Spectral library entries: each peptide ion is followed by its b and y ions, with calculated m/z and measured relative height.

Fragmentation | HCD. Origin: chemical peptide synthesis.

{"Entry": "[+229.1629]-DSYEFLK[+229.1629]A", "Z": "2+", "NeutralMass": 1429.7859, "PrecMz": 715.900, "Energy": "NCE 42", "peak_mz": [345.197,432.229,447.313,560.397,595.292,671.376,707.465,724.335,836.508,871.404,984.488,999.571,1086.603], "relInt": [59,37,41,21,29,7,20,100,8,57,20,4,10], "ann": ["b1","b2","y2","y3","b3","b7++","y4","b4","y5","b5","b6","y6","y7"]}

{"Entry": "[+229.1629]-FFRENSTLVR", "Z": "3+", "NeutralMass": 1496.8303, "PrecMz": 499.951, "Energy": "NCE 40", "peak_mz": [175.119,274.187,340.708,377.239,387.271,405.229,462.250,487.773,488.319,505.766,524.307,556.290,561.307,575.351,612.832,662.367,689.394,809.451,818.437,923.494,1010.526,1111.573,1224.657], "relInt": [100,17,11,47,23,5,9,3,18,12,27,31,8,22,14,8,19,2,20,1,2,5,2], "ann": ["y1","y2","b3++","b1","y3","b4++","b5++","y8++","y4","b6++","b2","b7++","y9++","y5","b8++","b9++","y6","b4","y7","b5","b6","b7","b8"]}

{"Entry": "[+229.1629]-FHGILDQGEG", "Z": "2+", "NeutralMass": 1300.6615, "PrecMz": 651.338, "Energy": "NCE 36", "peak_mz": [205.082,262.103,377.239,390.162,399.247,456.761,505.189,514.298,520.790,549.301,571.319,613.822,684.403,797.487,912.514,1040.573,1097.594], "relInt": [3,4,25,4,29,91,2,35,18,25,100,2,82,28,46,4,3], "ann": ["y2","y3","b1","y4","b5++","b6++","y5","b2","b7++","b8++","b3","b9++","b4","b5","b6","b7","b8"]}

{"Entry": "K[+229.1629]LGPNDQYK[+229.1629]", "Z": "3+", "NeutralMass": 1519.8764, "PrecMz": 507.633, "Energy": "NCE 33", "peak_mz": [376.276,427.750,471.349,491.780,497.264,528.371,539.339,667.398,739.466,782.425,854.493,896.468], "relInt": [100,12,60,8,12,76,96,20,12,16,8,12], "ann": ["y1","b6++","b2","b7++","y6++","b3","y2","y3","b5","y4","b6","y5"]}

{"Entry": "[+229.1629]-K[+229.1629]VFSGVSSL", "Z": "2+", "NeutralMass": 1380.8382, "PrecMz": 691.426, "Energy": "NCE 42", "peak_mz": [132.102,219.134,306.166,460.802,489.313,538.847,582.363,587.428,625.879,686.497,833.565,920.597,977.618,1076.687], "relInt": [15,24,3,42,100,27,16,21,2,8,5,6,11,2], "ann": ["y1","y2","y3","b4++","b5++","b6++","b7++","b1","b8++","b2","b3","b4","b5","b6"]}